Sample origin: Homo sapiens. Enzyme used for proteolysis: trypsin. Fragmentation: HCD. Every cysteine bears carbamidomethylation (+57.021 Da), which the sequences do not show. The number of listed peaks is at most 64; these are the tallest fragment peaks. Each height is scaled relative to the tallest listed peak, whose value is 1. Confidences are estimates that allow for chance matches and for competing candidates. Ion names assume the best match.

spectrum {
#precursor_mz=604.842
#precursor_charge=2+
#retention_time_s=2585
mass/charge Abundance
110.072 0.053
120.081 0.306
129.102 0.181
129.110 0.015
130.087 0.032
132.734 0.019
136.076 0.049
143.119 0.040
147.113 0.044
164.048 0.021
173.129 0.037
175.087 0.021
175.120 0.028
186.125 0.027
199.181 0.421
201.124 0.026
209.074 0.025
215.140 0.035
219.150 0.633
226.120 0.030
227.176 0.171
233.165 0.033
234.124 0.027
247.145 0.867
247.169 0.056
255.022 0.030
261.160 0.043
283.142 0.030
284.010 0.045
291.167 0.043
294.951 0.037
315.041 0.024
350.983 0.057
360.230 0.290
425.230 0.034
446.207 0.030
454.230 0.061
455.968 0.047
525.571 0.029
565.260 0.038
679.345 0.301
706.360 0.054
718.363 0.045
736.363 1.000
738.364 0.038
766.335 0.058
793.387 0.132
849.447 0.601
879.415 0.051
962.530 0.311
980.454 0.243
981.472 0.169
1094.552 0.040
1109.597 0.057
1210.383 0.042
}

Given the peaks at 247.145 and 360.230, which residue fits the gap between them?
Taking the difference yields 113.085, in agreement with leucine or isoleucine (L/I), residue mass 113.084.

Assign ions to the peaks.
147.113 y1, 291.167 y3, 454.230 y4, 679.345 y6, 736.363 y7, 849.447 y8, 425.230 y8^2, 962.530 y9, 1109.597 y10, 247.145 b2, 360.230 b3, 129.102 y1-H2O, 130.087 y1-NH3, 186.125 y2-H2O, 565.260 y5-NH3, 219.150 a2, 199.181 int(IL-CO), 226.120 int(PQ), 227.176 int(IL), 233.165 int(FI-CO), 261.160 int(FI), 283.142 int(GPQ), 446.207 int(GPQY), 120.081 imm(F), 136.076 imm(Y)

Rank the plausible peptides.
1. VFILGPQYSGK [high, 99%]

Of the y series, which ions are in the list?
y1, y3, y4, y6, y7, y8, y9 and y10.

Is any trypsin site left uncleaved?
There are none.

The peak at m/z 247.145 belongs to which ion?
m/z 247.145 is due to b2, that is, the first 2 residues (VF), charge 1+.